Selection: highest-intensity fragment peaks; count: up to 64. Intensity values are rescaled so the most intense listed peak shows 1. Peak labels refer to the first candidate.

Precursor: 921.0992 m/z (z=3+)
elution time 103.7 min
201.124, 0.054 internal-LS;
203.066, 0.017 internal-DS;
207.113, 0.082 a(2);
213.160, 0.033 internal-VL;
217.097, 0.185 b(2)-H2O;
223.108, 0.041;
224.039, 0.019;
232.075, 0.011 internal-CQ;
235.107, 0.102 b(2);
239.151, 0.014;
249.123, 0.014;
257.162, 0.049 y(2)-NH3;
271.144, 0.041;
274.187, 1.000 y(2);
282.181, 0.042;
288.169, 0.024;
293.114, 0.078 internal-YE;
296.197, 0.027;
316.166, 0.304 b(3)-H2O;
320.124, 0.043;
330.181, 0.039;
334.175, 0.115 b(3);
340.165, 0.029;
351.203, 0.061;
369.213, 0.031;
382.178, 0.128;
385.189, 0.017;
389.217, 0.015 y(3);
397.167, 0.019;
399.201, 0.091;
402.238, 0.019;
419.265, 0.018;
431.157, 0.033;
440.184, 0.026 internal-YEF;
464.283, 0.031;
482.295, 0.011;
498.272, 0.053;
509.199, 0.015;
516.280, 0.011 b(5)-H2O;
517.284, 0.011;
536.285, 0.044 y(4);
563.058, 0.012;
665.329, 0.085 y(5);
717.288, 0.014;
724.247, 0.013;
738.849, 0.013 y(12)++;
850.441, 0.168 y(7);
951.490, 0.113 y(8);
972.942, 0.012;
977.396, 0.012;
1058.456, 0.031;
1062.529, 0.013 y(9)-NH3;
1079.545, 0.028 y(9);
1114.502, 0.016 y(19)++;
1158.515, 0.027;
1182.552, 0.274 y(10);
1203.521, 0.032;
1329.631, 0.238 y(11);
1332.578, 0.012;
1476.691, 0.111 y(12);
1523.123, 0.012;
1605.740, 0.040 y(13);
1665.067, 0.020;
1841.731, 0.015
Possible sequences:
1. FSVLSLGDSSYEFFCQTGKEFDVR	secure, 99%
Modified residues: none | Molecular formula: C125H181N29O40S | Theoretical neutral mass: 2760.2741 Da | Mass error: +0.6 ppm | Species: Priestia megaterium | Measured neutral mass: 2760.276 Da | Residues the ladder does not order: F1-S2, L4-S5, L6-Y11, G18-K19, V23-R24

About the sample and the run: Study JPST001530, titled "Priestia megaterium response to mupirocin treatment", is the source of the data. Material from Priestia megaterium NBRC 15308 = ATCC 14581 was analysed. Experimental condition: strain: NBRC 15308 (ATCC 14581). Proteins were proteolysed with trypsin. Recorded on Q Exactive.